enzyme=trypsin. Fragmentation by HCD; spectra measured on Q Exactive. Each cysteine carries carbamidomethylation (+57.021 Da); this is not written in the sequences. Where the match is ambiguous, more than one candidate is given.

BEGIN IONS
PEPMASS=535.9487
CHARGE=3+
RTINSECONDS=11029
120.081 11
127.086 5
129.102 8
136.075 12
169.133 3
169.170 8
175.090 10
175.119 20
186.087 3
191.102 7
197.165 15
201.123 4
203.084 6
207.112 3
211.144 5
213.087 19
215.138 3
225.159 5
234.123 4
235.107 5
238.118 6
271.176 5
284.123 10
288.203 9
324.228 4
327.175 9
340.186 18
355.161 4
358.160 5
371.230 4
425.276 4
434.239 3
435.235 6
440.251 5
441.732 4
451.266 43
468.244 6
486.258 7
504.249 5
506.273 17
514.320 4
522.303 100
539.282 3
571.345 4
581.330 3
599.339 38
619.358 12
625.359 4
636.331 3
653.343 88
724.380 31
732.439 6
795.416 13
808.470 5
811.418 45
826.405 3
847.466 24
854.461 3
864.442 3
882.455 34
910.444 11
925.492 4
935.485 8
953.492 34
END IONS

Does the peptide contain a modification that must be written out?
No reportable modification.

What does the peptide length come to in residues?
Peptide length = 14 residues.

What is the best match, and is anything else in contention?
KLEDLPDAAMAYLR
Posterior probability: 99%

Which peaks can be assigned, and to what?
522.303,y4
653.343,y5
811.418,b7
451.266,y3
599.339,b5
953.492,b9
882.455,b8
724.380,y6
175.119,y1
213.087,internal PD
340.186,b6-NH3²⁺
795.416,y7
136.075,immonium Y
910.444,y8
175.090,internal AM-CO
284.123,internal PDA
288.203,y2
327.175,y5²⁺
935.485,b9-H2O
486.258,b4
203.084,internal AM
468.244,b4-H2O
271.176,y2-NH3
225.159,b2-NH3
504.249,y9²⁺
358.160,internal LED
211.144,internal LP
235.107,internal AY
571.345,a5
441.732,b8²⁺
355.161,internal PDAA
925.492,a9
371.230,b3
207.112,internal AY-CO
854.461,a8
434.239,y3-NH3
581.330,b5-H2O
864.442,b8-H2O